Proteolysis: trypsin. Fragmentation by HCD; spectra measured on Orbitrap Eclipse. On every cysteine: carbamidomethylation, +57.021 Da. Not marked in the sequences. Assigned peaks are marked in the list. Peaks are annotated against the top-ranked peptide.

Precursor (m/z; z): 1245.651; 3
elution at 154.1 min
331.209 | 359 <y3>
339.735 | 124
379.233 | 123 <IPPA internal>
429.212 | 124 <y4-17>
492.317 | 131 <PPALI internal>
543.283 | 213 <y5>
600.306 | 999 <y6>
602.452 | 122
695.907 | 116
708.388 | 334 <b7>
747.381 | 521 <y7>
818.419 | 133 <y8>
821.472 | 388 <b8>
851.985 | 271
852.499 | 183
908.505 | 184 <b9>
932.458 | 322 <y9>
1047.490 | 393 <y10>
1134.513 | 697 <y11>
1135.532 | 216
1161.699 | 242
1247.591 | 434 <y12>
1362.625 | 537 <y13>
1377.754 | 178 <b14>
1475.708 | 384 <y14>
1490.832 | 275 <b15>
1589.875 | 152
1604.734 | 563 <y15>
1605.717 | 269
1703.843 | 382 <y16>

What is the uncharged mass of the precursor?
Mass (neutral) 3733.931 Da, computed as (m/z − 1.00728) × 3.

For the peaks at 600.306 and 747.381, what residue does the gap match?
Measured gap 147.075 versus residue mass 147.068: a match to phenylalanine (F).

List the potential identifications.
- SEIPPALISLGEGLITAGAQLVELDLSDNAFGPDGVR - almost certain

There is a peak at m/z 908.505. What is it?
m/z 908.505, ion b9, the first 9 residues (SEIPPALIS), charge 1+.

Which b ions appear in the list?
b7, b8, b9, b14 and b15.

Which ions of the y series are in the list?
y3, y5, y6, y7, y8, y9, y10, y11, y12, y13, y14, y15 and y16.

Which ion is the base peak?
At m/z 600.306 the ion is y6, which denotes the last 6 residues (GPDGVR), charge 1+.